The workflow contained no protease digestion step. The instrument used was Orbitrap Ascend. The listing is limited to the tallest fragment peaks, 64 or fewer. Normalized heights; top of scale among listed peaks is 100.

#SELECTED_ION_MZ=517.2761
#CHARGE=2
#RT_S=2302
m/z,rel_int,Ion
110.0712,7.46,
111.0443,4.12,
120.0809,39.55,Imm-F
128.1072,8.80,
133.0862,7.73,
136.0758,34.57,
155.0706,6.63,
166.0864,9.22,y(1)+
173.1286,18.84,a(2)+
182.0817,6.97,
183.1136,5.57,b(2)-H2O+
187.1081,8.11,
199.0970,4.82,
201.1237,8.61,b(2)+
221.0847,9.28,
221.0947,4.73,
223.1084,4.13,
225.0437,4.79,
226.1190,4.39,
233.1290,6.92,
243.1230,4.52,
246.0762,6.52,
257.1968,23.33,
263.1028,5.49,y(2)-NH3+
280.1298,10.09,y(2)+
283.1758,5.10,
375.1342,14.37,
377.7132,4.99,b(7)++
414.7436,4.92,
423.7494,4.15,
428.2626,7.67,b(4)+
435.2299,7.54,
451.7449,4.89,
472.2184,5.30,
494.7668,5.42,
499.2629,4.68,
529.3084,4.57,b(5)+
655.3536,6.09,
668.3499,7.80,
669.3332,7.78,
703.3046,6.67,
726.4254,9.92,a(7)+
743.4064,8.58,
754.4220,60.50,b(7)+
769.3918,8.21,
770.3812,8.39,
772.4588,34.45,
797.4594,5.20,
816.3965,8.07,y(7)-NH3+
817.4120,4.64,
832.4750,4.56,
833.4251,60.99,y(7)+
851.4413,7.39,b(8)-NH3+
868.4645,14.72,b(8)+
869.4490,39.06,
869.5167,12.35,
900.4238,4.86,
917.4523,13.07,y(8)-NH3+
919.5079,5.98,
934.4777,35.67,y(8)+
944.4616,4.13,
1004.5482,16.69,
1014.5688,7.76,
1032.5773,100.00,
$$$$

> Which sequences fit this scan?
VTARTPQNF
Reliability: 99%

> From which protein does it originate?
Mediator of RNA polymerase II transcription subunit 15 (MED15, Q96RN5), residues 493 to 501.